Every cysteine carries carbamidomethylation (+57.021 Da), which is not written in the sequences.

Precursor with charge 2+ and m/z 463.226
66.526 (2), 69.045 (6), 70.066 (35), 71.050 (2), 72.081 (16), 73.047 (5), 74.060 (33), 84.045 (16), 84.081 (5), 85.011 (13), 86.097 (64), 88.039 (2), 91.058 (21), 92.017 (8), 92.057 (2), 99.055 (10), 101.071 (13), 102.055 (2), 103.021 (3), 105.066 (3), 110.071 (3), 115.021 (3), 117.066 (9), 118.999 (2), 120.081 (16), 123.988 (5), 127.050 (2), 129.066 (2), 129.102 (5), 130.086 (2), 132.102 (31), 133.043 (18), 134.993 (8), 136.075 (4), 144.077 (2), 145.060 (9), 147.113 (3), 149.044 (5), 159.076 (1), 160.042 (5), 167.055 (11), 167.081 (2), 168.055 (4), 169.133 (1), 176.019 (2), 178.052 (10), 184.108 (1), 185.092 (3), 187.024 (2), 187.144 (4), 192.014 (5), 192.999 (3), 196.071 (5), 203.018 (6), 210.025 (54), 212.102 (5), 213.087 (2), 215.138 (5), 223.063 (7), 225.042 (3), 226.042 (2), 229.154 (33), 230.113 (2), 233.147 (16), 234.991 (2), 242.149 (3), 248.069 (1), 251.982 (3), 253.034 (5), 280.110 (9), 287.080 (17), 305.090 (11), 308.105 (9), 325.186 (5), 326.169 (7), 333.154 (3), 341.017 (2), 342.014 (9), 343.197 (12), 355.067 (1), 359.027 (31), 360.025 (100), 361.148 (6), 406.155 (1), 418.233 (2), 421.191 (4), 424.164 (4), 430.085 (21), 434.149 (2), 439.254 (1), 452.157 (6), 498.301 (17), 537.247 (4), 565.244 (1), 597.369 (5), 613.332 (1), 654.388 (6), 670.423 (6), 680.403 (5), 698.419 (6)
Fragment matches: {"y1 +L": 132.102, "y2 +T": 233.147, "b2 +GS": 145.060, "b3 +C": 305.090, "b4 +F": 452.157, "b5 +I": 565.244, "y2-H2O": 215.138, "y3-H2O": 343.197, "b2-H2O": 127.050, "b3-H2O": 287.080, "b4-H2O": 434.149, "a2": 117.066, "a4": 424.164, "a5": 537.247, "int(CFI)": 421.191, "immonium T": 74.060, "immonium Q-NH3": 84.045, "immonium L/I": 86.097, "immonium Q": 101.071, "immonium F": 120.081, "immonium C(cam)": 133.043}
Call: GSCFIQTL (confident, 99%)
PTMs: only the fixed ones | Elemental formula: C40H64N10O13S | Monoisotopic mass: 924.4375 Da | Matched intensity: 32% | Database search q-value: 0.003 | Protein: Caspase-14 (CASP14, P31944) | Protein positions: 184-191 | Residues the ladder does not order: G1-S2

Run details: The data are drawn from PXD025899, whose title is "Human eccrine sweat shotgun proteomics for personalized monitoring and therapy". Sample origin: Homo sapiens. The sample: material: eccrine sweat; clinical group: healthy. Protease for the digest: trypsin. Run on Q Exactive Plus. Charge deconvolution was applied to those fragments whose charge was readable.